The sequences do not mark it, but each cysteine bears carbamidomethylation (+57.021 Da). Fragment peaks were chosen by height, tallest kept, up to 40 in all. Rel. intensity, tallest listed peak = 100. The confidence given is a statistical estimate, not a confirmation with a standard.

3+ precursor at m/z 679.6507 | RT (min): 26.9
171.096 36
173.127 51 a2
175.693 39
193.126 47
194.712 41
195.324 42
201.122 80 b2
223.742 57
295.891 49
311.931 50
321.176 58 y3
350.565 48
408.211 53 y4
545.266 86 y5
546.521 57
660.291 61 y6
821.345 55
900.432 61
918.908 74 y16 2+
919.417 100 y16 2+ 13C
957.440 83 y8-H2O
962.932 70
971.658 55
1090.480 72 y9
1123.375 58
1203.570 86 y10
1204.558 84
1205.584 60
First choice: ISSESDSKIDW(ox)LDHSSSK
Certainty: tentative
Measured neutral mass: 2035.930 Da

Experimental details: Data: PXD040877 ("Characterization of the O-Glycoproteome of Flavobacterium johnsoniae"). The sample was prepared from Flavobacterium johnsoniae UW101. Experimental condition: strain: UW101; extract: SDS-PAGE gel bands, trypsin digest. The digestion used trypsin. Measured on Orbitrap Fusion Lumos.